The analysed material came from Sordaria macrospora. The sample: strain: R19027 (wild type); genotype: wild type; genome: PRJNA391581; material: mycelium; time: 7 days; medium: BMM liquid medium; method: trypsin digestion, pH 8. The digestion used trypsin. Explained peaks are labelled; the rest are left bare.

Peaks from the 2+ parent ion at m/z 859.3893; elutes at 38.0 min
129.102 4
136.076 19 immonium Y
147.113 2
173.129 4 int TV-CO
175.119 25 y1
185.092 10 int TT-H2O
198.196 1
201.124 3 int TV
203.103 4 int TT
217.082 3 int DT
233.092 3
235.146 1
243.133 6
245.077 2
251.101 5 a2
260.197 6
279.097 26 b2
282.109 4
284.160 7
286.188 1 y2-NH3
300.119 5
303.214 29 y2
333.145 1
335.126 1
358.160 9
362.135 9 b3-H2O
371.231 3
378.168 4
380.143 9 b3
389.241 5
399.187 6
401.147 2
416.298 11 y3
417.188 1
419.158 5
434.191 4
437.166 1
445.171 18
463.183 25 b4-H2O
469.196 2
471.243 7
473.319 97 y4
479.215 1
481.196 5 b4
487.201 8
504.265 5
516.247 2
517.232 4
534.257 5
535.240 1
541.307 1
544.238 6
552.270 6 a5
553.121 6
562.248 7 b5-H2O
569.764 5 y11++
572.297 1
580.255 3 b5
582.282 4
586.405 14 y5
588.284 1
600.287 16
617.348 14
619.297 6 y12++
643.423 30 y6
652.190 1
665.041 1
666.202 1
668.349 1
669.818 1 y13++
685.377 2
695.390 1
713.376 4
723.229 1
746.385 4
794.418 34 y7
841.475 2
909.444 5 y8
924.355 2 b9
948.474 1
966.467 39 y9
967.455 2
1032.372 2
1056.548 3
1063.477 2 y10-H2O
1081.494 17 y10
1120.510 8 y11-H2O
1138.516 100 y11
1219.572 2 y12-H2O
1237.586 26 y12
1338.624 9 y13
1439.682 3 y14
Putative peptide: YDTTVGDGDC[+47.9847]GIGLKR
Confidence: strong, 90%
Calculated mass: 1716.7625 Da | Mass error: +0.9 ppm | Protein: Dihydroxyacetone kinase (SMACR_02626, A0A8S9A4M4) | Protein positions: 437-452 | Organism: Sordaria macrospora